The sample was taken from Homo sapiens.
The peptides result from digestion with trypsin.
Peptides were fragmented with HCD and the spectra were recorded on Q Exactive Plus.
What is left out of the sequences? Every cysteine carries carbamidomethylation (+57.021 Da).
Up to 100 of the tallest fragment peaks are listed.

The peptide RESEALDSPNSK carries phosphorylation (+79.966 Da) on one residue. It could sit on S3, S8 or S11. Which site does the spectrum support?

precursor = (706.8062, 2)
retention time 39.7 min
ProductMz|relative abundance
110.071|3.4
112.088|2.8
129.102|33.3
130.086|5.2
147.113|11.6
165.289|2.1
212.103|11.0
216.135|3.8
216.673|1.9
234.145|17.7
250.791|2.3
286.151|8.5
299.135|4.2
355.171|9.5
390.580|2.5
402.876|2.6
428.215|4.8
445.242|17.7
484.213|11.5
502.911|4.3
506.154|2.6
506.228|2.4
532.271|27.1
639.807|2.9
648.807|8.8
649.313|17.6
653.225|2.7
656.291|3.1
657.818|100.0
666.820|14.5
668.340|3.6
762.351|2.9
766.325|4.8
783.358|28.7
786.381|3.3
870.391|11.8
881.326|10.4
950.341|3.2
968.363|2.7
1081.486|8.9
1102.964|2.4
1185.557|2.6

S3 bears the modification, and the peptide is RES(ph)EALDSPNSK. The assignment to S3 agrees with y(5) at 532.271, b(6) at 766.325 and b(7) at 881.326, while the assignment to S8 does not. Ion evidence (y(2) at 234.145, y(4) at 445.242 and y(5) at 532.271) fits S3, not S11.

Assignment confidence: 0.99
Interpreted peaks: R-NH3 immonium = 112.088, y(1)-H2O = 129.102, y(1)-NH3 = 130.086, y(1) = 147.113, internal PN = 212.103, y(2)-H2O = 216.135, y(2) = 234.145, b(2) = 286.151, internal SPN = 299.135, b(3)-H3PO4 = 355.171, y(4)-NH3 = 428.215, y(4) = 445.242, b(4)-H3PO4 = 484.213, y(5) = 532.271, b(5) = 653.225, precursor-H3PO4++ = 657.818, b(6)-H3PO4 = 668.340, b(6) = 766.325, b(7)-H3PO4 = 783.358, b(8)-H3PO4 = 870.391, b(7) = 881.326, b(8) = 968.363, b(10)-H3PO4 = 1081.486